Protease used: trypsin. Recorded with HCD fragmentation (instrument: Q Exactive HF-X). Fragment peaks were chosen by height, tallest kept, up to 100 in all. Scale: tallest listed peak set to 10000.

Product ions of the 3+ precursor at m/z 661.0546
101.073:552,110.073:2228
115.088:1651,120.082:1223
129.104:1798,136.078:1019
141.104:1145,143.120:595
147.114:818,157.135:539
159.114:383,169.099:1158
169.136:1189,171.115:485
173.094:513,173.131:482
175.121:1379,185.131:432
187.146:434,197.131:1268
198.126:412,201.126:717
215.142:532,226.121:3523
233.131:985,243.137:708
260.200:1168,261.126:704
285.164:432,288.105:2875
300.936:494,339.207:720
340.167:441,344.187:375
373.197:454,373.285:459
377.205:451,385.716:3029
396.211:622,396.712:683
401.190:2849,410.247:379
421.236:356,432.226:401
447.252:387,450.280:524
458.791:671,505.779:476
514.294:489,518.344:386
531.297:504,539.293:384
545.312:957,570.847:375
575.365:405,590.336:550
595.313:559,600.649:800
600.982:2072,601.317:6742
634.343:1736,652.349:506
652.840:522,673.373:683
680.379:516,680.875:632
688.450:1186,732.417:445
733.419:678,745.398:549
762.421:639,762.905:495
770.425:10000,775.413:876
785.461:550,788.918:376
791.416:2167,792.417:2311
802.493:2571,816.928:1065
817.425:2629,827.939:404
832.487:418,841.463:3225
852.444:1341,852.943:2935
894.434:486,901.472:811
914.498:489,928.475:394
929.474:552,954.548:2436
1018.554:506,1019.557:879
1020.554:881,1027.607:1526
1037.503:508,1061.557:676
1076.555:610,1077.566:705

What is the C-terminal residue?
R, that is, arginine.

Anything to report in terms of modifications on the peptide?
Nope.

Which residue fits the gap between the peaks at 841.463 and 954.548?
A gap of 113.085 fits leucine or isoleucine (L/I), residue mass 113.084.

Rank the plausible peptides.
1) KLYLGINPQLAPQIQER (confidence 99%)

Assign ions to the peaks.
175.121 -> y1, 432.226 -> y3, 545.312 -> y4, 673.373 -> y5, 770.425 -> y6, 385.716 -> y6(2+), 841.463 -> y7, 421.236 -> y7(2+), 954.548 -> y8, 590.336 -> y10(2+), 732.417 -> y13(2+), 518.344 -> b4, 575.365 -> b5, 688.450 -> b6, 802.493 -> b7, 450.280 -> b8(2+), 1027.607 -> b9, 570.847 -> b10(2+), 377.205 -> y6-NH3(2+), 785.461 -> b7-NH3, 339.207 -> internal PQL, 340.167 -> internal NPQ, 410.247 -> internal PQLA, 101.073 -> imm. Q, 136.078 -> imm. Y